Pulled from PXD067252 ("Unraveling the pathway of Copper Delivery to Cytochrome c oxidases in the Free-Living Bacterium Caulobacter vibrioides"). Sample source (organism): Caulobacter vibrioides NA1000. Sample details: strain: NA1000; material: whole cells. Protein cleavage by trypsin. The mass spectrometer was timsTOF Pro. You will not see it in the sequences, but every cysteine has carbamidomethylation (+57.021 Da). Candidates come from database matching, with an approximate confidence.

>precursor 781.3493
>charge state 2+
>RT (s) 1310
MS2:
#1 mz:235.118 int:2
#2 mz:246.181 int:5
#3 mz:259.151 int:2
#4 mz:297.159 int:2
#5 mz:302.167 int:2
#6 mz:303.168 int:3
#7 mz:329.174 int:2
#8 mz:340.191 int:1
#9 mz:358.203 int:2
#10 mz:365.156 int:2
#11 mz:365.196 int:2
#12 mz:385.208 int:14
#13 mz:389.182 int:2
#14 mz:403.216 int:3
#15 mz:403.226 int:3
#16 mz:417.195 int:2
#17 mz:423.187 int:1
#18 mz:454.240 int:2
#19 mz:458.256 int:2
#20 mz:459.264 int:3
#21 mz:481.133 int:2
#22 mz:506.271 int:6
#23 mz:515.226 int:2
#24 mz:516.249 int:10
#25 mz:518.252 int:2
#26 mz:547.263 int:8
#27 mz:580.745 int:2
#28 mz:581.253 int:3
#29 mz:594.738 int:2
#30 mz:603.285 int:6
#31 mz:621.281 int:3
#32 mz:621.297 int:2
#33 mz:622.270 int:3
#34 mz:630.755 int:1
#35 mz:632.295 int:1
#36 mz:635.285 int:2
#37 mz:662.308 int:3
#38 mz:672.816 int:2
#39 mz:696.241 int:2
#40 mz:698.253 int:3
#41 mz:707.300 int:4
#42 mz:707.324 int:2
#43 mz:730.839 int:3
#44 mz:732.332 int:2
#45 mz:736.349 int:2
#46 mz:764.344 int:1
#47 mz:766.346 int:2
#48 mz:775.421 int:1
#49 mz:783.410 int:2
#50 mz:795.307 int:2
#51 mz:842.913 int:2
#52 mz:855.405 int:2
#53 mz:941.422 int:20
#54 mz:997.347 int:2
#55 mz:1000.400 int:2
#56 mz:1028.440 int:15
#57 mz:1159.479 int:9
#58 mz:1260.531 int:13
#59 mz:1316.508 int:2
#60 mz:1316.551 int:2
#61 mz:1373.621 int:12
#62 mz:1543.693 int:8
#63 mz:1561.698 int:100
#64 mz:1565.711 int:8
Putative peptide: TSLTMSPHCGDEVK (secure)
Modified residues: only the fixed ones; Theoretical neutral mass: 1560.6912 Da; Error: -4.6 ppm; Share of listed intensity explained: 70%; Bonds covered: 9 of 13; From protein: Phosphomannomutase/phosphoglucomutase (CCNA_02347, A0A0H3CAF5); Location: 393-406; Organism: Caulobacter vibrioides; Neutral mass: 1560.684 Da; Peptide ends: one end was not made by the enzyme; Residues whose order the peaks leave open: P7-H8, G10-E12, V13-K14
Annotation: 246.181 (y2); 547.263 (y5); 707.300 (y6); 941.422 (y8); 1028.440 (y9); 1159.479 (y10); 1260.531 (y11); 1373.621 (y12); 730.839 (y13(2+)); 302.167 (b3); 403.216 (b4); 621.297 (b6); 855.405 (b8); 1316.508 (b12); 358.203 (y3-17); 622.270 (y11-17(2+)); 385.208 (b4-18); 516.249 (b5-18); 603.285 (b6-18); 1561.698 (p); 696.241 (int. PHCGDE)